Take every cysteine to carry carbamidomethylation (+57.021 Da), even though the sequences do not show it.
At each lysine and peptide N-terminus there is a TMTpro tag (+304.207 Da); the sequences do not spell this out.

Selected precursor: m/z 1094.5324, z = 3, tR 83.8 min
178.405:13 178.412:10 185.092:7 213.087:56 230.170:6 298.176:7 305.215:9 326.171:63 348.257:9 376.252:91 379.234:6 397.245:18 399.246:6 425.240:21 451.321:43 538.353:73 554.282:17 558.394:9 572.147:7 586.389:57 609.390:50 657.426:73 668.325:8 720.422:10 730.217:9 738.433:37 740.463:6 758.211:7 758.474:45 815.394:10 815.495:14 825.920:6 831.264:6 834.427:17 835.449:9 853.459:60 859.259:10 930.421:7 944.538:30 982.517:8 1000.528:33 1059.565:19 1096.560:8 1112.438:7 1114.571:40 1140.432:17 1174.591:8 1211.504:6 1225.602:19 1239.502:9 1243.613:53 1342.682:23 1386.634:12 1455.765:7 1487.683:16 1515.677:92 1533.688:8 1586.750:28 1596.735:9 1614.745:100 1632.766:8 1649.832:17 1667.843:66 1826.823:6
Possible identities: unidentified
Observed mass: 3280.575 Da

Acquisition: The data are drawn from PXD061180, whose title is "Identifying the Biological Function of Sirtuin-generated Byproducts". Origin (species): Homo sapiens. HCT116 NP-40 lysates treated 30 min with 1 mM metabolite or water, heated 48-58 °C, soluble fraction pooled, SP3 trypsin/LysC digestion, TMTpro labelling, basic RP fractionation (12 fractions), nanoLC-MS/MS on Orbitrap Fusion Lumos, HCD MS2. Conditions of this sample: strain: HCT116; material: cell lysate; extract: soluble fraction after 48-58 °C heat gradient; multiplexed treatments: water control, O-acetyl-ADP-ribose, ADP-ribose, nicotinamide, NAD, AMP (1 mM each). The proteins were cleaved with trypsin. Instrument used: Orbitrap Fusion Lumos. Fragmentation used: HCD.